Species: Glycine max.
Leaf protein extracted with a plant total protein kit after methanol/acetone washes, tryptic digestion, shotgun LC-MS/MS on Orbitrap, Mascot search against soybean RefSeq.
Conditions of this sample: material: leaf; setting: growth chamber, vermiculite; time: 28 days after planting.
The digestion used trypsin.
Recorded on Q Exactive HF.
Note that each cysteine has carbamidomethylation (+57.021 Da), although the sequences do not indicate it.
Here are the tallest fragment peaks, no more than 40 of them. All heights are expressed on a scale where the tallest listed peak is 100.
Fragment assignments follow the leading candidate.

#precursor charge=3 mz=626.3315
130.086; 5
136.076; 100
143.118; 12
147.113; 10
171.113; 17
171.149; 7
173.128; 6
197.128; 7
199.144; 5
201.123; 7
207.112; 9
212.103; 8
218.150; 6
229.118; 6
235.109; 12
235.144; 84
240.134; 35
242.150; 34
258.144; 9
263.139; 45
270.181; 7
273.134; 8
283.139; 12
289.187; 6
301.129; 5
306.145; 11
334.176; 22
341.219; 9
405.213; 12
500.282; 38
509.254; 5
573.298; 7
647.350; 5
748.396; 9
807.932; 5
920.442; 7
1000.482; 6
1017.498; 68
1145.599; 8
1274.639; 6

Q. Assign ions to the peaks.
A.
* 130.09 = y1-NH3
* 136.08 = imm Y
* 143.12 = int. AV-CO
* 147.11 = y1
* 171.11 = int. AV
* 171.15 = int. VV-CO
* 199.14 = int. VV
* 201.12 = y2-NH3
* 207.11 = int. YA-CO
* 212.10 = int. PN
* 218.15 = y2
* 229.12 = int. VE
* 235.11 = int. YA
* 235.14 = a2
* 240.13 = int. EK-H2O
* 242.15 = int. AAV
* 258.14 = int. EK
* 263.14 = b2
* 270.18 = int. AVV
* 283.14 = int. PNA
* 289.19 = y3
* 306.15 = int. YAA
* 334.18 = b3
* 341.22 = int. AAVV
* 405.21 = b4
* 500.28 = y5
* 509.25 = y10^2+
* 573.30 = y11^2+
* 647.35 = y6
* 748.40 = y7
* 807.93 = y16^2+
* 920.44 = y9
* 1017.50 = y10
* 1145.60 = y11
* 1274.64 = y12

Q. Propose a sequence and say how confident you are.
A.
1. VYAAVVEKPGDTFPNAAK [99%]